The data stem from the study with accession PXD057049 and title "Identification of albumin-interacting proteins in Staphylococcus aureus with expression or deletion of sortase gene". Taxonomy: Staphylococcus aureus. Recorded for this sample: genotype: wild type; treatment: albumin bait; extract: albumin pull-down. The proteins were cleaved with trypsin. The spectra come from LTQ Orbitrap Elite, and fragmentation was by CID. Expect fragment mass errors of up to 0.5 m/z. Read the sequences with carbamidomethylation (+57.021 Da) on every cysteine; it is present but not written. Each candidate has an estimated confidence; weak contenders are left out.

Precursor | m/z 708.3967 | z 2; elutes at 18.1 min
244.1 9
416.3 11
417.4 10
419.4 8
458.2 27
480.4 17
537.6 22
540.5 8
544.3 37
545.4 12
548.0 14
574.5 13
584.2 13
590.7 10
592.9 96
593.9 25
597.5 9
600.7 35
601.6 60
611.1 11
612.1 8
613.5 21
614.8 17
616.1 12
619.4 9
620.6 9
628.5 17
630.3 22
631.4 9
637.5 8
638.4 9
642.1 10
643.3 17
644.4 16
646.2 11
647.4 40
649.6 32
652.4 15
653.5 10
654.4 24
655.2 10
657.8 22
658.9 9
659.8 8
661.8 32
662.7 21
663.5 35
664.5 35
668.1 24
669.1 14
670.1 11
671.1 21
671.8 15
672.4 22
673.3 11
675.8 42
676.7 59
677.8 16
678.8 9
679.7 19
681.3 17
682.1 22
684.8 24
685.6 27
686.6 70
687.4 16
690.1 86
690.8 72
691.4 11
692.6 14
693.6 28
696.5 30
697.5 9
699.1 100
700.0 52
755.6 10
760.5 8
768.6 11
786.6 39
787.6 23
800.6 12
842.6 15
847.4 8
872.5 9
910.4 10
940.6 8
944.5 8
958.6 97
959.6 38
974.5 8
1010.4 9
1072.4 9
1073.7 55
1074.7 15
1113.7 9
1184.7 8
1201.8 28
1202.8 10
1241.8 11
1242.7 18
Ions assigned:
416.3 y3
544.3 y4
786.6 y6
958.6 y8
1073.7 y9
1201.8 y10
601.6 y10++
458.2 b4
630.3 b6
872.5 b8
1113.7 b10
1241.8 b11
1184.7 y10-NH3
699.1 precursor-H2O++
545.4 y4 isotope
631.4 b6 isotope
787.6 y6 isotope
959.6 y8 isotope
1074.7 y9 isotope
1202.8 y10 isotope
Possible identities: {"TLQDGDEIKLKR": "99%"}
Modifications: none
Monoisotopic mass: 1414.7780 Da
Error: +0.6 ppm
Matched intensity: 28%
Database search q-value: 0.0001